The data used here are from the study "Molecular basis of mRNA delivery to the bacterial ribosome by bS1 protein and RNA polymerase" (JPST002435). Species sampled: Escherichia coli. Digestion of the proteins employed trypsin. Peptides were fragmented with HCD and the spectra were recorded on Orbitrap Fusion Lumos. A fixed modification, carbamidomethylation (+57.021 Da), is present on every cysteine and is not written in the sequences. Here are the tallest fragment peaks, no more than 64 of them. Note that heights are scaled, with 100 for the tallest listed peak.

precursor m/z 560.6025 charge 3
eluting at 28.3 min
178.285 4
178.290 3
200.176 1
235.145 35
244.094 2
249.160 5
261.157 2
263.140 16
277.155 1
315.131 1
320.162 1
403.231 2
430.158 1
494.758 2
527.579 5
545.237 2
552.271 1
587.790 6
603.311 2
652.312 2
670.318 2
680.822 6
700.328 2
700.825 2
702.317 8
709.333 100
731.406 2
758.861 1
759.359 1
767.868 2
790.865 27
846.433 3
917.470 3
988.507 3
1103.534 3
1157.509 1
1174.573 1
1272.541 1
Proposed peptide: VYGGEADAADKAEAANK (very strong)
Modified residues: none
Chemical formula: C70H110N20O28
Theoretical neutral mass: 1678.7798 Da
Precursor error: +3.5 ppm
Explained intensity: 87%
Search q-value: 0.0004
Source protein: Fumarate reductase flavoprotein subunit (frdA, P00363)
Species: Escherichia coli
Order not fixed by the main ion series: A12-E13, N16-K17
Matched peaks: 709.33 is y15²⁺ | 235.15 is a2 | 790.87 is y16²⁺ | 263.14 is b2 | 680.82 is y14²⁺ | 587.79 is y12²⁺ | 527.58 is y16³⁺ | 917.47 is y9 | 988.51 is y10 | 1103.53 is y11 | 846.43 is y8 | 494.76 is y10²⁺ | 261.16 is y2 | 652.31 is y13²⁺ | 731.41 is y7 | 403.23 is y4 | 700.83 is y15-NH3²⁺ | 700.33 is y15-H2O²⁺ | 244.09 is internal GGE | 603.31 is y6 | 320.16 is b3 | 315.13 is internal GGEA | 552.27 is y11²⁺ | 1174.57 is y12